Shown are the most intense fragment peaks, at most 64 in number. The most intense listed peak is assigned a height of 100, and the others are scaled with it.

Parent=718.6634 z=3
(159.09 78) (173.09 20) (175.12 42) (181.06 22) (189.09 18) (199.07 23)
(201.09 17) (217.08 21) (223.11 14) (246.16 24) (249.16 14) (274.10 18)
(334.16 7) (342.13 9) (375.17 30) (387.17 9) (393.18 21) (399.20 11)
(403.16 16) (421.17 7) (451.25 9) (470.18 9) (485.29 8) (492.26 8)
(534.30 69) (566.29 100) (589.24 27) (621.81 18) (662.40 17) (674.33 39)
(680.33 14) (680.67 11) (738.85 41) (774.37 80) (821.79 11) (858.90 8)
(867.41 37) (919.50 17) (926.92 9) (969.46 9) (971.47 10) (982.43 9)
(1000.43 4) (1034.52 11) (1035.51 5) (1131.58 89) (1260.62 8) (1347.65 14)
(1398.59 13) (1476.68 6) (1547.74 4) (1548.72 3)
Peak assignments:
175.12  y1 +R
534.30  y4 +PYV
662.40  y5 +K
919.50  y7 +EQ
1034.52  y8 +D
1131.58  y9 +P
566.29  y9++
1260.62  y10 +E
1347.65  y11 +S
674.33  y11++
1476.68  y12 +E
738.85  y12++
1547.74  y13 +A
774.37  y13++
867.41  y14++ +W
969.46  y16++ +GF
217.08  b2 +ES
274.10  b3 +G
421.17  b4 +F
451.25  y7-H2O++
621.81  y10-H2O++
858.90  y14-NH3++
199.07  b2-H2O
403.16  b4-H2O
589.24  b5-H2O
189.09  a2
393.18  a4
173.09  internal AE-CO
201.09  internal AE
334.16  internal FW
342.13  internal EPD
387.17  internal WAE
470.18  internal PDEQ
159.09  imm W
Suggested sequence: ESGFWAESEPDEQKPYVR, almost certain, 99%
Theoretical neutral mass: 2152.9702 Da | Error: -0.8 ppm | Matched intensity: 81% | Bond coverage: 13 of 17 | Source protein: Paraneoplastic antigen-like protein 5 (Pnma5, Q5DTT8) | Position in protein: 398-415 | Taxon: Mus musculus | Observed mass: 2152.968 Da

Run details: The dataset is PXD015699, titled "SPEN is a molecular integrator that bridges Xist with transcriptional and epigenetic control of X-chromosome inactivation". Source species: Mus musculus. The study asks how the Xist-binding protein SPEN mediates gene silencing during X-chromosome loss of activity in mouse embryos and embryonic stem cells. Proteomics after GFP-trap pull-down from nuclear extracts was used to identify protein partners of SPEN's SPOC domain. Experimental condition: material: nuclear extract; extract: GFP-trap immunoprecipitate. Digested with trypsin. Instrument = Q Exactive HF-X; fragmentation = HCD.